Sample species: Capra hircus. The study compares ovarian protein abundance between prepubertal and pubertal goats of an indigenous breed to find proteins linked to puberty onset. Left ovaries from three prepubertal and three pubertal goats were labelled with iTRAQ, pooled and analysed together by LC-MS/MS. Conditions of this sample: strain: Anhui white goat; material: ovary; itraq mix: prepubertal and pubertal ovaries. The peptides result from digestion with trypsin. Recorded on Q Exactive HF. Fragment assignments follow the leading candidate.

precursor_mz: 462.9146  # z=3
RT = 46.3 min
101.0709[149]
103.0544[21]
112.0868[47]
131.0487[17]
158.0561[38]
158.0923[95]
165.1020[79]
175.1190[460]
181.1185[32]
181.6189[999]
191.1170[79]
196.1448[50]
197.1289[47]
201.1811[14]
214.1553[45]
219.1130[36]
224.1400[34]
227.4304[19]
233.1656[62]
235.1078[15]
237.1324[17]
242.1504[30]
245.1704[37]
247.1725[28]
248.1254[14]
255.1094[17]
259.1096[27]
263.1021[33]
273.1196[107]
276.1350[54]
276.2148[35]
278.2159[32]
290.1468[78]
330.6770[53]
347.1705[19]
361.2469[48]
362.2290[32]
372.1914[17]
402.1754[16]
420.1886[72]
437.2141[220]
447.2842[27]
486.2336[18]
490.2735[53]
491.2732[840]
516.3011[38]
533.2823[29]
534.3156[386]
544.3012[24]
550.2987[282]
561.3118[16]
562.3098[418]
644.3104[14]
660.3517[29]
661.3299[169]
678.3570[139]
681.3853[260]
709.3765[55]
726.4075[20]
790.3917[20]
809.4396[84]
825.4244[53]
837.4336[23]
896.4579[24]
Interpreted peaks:
175.1190 y1
290.1468 y2
437.2141 y3
219.1130 y3^2+
550.2987 y4
678.3570 y5
825.4244 y6
896.4579 y7
491.2732 b1
562.3098 b2
709.3765 b3
837.4336 b4
158.0923 y1-NH3
273.1196 y2-NH3
420.1886 y3-NH3
533.2823 y4-NH3
660.3517 y5-H2O
661.3299 y5-NH3
330.6770 y5-H2O^2+
544.3012 b2-H2O
534.3156 a2
681.3853 a3
809.4396 a4
214.1553 internal QL-CO
235.1078 internal FD-CO
242.1504 internal QL
263.1021 internal FD
276.1350 internal FQ
347.1705 internal AFQ
101.0709 imm(Q)
112.0868 imm(R-NH3)
Shortlist: {"(itraq8)-E(cam)AFQLFDR": "good, 90%"}
Modified residues: an iTRAQ 8-plex tag on the N-terminus and carbamidomethylation on E1
Formula: C56[13C]7H95N16[15N]O18
Calculated monoisotopic mass: 1385.7246 Da
Error: -1.9 ppm
Order not shown by the fragments: none